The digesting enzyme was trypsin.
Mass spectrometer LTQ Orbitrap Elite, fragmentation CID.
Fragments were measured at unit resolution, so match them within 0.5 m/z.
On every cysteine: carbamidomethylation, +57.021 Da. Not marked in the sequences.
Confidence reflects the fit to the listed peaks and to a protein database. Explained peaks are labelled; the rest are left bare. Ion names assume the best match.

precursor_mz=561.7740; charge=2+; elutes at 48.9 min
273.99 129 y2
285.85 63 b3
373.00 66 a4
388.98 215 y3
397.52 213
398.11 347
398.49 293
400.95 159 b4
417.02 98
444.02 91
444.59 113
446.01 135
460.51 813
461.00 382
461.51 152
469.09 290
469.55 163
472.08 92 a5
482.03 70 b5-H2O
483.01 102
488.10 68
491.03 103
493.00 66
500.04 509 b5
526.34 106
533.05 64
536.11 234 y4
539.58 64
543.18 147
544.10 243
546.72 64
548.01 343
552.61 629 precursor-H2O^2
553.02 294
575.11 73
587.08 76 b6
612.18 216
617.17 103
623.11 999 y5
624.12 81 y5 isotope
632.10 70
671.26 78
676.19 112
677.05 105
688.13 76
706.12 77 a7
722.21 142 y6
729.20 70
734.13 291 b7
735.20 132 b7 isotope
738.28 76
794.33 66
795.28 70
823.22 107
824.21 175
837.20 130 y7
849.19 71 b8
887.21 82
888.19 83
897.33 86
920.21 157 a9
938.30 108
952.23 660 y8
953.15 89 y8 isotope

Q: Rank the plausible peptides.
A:
1. AVDDVSFDVR - 99%

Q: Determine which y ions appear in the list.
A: y2, y3, y4, y5, y6, y7 and y8.

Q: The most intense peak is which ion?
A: The identity of the m/z 623.11 peak is y5: the last 5 residues (SFDVR), charge 1+.